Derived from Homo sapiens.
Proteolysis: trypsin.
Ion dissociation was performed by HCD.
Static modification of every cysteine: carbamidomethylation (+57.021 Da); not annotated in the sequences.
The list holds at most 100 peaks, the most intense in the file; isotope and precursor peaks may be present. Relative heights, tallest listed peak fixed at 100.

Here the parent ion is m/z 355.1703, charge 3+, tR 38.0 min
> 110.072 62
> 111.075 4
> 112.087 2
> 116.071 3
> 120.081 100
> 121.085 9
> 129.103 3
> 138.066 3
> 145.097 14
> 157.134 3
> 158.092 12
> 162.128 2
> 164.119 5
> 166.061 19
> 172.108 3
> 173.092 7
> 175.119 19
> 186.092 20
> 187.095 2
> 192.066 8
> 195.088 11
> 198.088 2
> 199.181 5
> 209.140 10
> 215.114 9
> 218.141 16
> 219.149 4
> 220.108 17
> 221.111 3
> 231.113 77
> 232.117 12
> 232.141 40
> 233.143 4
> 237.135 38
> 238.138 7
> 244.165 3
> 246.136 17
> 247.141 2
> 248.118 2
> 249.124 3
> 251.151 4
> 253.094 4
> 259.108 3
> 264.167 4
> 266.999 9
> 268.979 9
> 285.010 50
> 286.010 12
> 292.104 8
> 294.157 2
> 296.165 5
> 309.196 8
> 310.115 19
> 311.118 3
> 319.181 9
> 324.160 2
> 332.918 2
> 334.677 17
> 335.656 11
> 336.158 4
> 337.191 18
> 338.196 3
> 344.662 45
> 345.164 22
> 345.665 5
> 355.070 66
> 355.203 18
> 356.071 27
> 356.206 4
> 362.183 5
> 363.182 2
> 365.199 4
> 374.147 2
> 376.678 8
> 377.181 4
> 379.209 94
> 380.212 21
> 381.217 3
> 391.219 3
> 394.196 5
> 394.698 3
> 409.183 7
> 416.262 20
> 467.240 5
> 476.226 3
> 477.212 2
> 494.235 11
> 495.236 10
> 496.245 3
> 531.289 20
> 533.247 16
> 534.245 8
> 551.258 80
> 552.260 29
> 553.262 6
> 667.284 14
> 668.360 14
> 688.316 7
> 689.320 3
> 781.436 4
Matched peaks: 175.119 y1 | 232.141 y2 | 379.209 y3 | 494.235 y4 | 551.258 y5 | 688.316 y6 | 344.662 y6 2+ | 394.196 y7 2+ | 158.092 y1-NH3 | 215.114 y2-NH3 | 362.183 y3-NH3 | 476.226 y4-H2O | 477.212 y4-NH3 | 533.247 y5-H2O | 335.656 y6-H2O 2+ | 259.108 b2-H2O | 667.284 b6-H2O | 249.124 a2 | 195.088 HG internal | 209.140 VH-CO internal | 237.135 VH internal | 294.157 VHG internal | 310.115 HGD internal | 409.183 VHGD internal | 110.072 imm(H) | 112.087 imm(R-NH3) | 120.081 imm(F) | 111.075 imm(H) isotope | 121.085 imm(F) isotope | 233.143 y2 isotope | 238.138 VH internal isotope | 311.118 HGD internal isotope | 336.158 y6-H2O 2+ isotope | 345.164 y6 2+ isotope | 345.665 y6 2+ 2nd isotope | 380.212 y3 isotope | 381.217 y3 2nd isotope | 394.698 y7 2+ isotope | 552.260 y5 isotope | 553.262 y5 2nd isotope | 689.320 y6 isotope
Rank 1: EFVHGDFGR
Conf.: 0.99
PTMs: none
Calculated mass: 1062.4883 Da
Share of listed intensity explained: 54%
Bond coverage: 7 of 8
Protein match: tRNA pseudouridine synthase Pus10 (PUS10, Q3MIT2)
Taxon: Homo sapiens
Measured neutral mass: 1062.489 Da
Order not fixed by the main ion series: E1-F2